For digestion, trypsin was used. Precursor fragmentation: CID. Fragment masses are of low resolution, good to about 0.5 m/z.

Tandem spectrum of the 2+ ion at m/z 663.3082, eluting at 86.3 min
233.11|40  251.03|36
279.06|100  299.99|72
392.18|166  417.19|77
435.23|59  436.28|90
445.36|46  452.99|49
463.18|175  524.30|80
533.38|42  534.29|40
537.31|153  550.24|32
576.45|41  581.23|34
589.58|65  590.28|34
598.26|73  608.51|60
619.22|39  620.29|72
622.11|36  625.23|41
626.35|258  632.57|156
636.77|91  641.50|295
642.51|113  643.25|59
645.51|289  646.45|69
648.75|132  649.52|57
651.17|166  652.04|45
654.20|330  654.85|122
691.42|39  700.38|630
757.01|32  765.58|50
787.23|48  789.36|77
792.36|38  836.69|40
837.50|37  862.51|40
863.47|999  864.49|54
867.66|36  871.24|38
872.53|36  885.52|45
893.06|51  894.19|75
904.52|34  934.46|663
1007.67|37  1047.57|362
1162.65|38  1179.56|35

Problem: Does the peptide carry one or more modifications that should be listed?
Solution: No, none.

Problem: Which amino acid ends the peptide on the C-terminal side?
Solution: That is lysine (K).

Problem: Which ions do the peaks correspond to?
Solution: 436.28 y(4) | 537.31 y(5) | 700.38 y(6) | 863.47 y(7) | 934.46 y(8) | 1047.57 y(9) | 524.30 y(9) 2+ | 1162.65 y(10) | 279.06 b(2) | 392.18 b(3) | 463.18 b(4) | 626.35 b(5) | 789.36 b(6) | 1179.56 b(10) | 445.36 b(4)-H2O | 435.23 a(4) | 654.20 prec-H2O 2+ | 864.49 y(7) M+1

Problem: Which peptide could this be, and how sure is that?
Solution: YDLAYYTSMAK (99%)

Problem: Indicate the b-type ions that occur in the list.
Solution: b2, b3, b4, b5, b6 and b10.

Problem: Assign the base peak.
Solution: That peak, m/z 863.47, is y(7): the last 7 residues (YYTSMAK), charge 1+.

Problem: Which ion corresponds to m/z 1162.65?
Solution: m/z 1162.65: y(10), the last 10 residues (DLAYYTSMAK), charge 1+.